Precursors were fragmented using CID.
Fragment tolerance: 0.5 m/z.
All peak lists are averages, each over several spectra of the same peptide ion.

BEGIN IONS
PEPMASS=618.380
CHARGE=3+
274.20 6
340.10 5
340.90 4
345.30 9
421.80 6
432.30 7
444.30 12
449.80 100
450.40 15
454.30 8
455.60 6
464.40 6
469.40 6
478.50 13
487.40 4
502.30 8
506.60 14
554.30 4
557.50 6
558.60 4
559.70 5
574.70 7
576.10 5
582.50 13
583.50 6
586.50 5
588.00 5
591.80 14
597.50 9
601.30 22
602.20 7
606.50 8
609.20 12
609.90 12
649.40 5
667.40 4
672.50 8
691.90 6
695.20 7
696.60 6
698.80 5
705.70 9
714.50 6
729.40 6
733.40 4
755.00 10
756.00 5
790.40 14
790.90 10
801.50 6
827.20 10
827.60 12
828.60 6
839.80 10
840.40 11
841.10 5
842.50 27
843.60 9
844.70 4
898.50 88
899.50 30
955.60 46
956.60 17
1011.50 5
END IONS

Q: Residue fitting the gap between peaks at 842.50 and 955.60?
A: Between the peaks lies a gap of 113.10, matching leucine or isoleucine (L/I), for which the residue mass is 113.08.

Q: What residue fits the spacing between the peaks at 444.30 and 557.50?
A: The spacing comes out at 113.20. That corresponds to leucine or isoleucine (L/I), residue mass 113.08.

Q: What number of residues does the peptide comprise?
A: It contains 17 residues.

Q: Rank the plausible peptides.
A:
1. KLGAVIFILPEDIVAVR	99%

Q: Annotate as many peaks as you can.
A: 274.20 y2, 345.30 y3, 421.80 b8++, 444.30 y4, 449.80 y8++, 478.50 b9++, 506.60 y9++, 557.50 y5, 582.50 b11-H2O++ or b6, 591.80 b11++, 672.50 y6, 705.70 b13++, 729.40 b7, 755.00 b14++, 790.40 b15++, 801.50 y7, 840.40 b16++, 842.50 b8, 843.60 b8 13C, 898.50 y8, 899.50 y8 13C, 955.60 b9, 956.60 b9 13C, 1011.50 y9

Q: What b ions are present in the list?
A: b7, b8, b9, b11, b13, b14, b15 and b16.

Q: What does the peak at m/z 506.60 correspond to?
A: m/z 506.60 is assigned as y9++, that is, the last 9 residues (LPEDIVAVR), charge 2+.

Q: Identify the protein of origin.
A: Fimbrin (fim1, O59945), residues 584 to 600.